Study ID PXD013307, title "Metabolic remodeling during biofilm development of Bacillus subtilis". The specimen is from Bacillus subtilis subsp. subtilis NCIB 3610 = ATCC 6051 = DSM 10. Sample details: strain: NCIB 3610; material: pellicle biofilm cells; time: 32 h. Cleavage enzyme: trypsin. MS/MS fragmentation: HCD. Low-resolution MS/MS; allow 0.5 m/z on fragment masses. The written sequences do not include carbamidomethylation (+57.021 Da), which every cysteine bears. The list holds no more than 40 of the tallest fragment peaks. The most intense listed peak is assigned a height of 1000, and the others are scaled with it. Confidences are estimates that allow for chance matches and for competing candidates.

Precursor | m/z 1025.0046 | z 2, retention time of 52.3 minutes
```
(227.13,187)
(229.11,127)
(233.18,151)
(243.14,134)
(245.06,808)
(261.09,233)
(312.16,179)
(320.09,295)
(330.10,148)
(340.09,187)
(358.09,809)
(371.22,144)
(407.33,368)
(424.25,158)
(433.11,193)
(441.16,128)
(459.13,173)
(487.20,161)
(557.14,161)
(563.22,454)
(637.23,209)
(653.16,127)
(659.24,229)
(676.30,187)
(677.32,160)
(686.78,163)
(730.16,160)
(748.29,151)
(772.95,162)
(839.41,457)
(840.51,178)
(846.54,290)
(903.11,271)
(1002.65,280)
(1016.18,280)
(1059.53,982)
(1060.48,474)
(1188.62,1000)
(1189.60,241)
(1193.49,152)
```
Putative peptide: EDLFGDALEGYYIRPYK
Match probability: 99%
Mods: none; Chemical formula: C96H137N21O29; Intensity explained: 75%; Backbone bonds with an ion: 12 of 16; Protein match: Uncharacterized protein (zpaJ, S5DPU9); Neutral mass: 2047.995 Da
Ions assigned: [(227.13, "b2-H2O"), (245.06, "b2"), (330.10, "a3"), (340.09, "b3-H2O"), (358.09, "b3"), (407.33, "y3"), (487.20, "b4-H2O"), (563.22, "y4"), (659.24, "b6-H2O"), (676.30, "y5"), (686.78, "y11²⁺"), (748.29, "b7"), (772.95, "y13²⁺"), (839.41, "y6"), (840.51, "y6 iso1"), (846.54, "y14²⁺"), (903.11, "y15²⁺"), (1002.65, "y7"), (1016.18, "prec-H2O²⁺"), (1059.53, "y8"), (1060.48, "y8 iso1"), (1188.62, "y9"), (1189.60, "y9 iso1")]